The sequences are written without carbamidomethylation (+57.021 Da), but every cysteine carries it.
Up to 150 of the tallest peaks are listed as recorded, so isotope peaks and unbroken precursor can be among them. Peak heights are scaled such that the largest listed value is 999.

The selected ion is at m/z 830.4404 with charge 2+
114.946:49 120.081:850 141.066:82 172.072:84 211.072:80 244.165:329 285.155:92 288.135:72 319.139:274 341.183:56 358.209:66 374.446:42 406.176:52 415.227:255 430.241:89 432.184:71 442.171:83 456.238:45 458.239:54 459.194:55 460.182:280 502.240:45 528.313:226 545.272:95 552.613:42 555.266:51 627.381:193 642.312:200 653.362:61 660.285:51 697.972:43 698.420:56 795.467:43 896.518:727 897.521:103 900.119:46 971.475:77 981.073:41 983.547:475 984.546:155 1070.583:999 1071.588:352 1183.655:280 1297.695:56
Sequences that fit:
- ASFGNLSSPTAVLGNPK | 99%
Mods: none; Molecular formula: C73H118N20O24; Theoretical neutral mass: 1658.8628 Da; Matched intensity: 82%; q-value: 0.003; Measured neutral mass: 1658.866 Da; Specificity: one end was not made by the enzyme; Residues whose order the peaks leave open: A1-G4, P9-T10, P16-K17
Interpreted peaks:
244.165	y2
358.209	y3
415.227	y4
528.313	y5
627.381	y6
698.420	y7
896.518	y9
983.547	y10
1070.583	y11
1183.655	y12
1297.695	y13
341.183	y3-NH3
141.066	b2-H2O
288.135	b3-H2O
459.194	b5-H2O
460.182	b5-NH3
172.072	int. GN
285.155	int. GNL
319.139	int. FGN
120.081	imm. F
897.521	y9 isotope
984.546	y10 isotope
1071.588	y11 isotope

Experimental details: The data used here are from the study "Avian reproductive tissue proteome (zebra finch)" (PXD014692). The sample comes from Taeniopygia guttata. The sample: run type: fraction series; extract: RIPA buffer protein extract, SDS-PAGE in-gel tryptic digest. Proteins were cut into peptides with trypsin. Data were collected with HCD fragmentation on Q Exactive.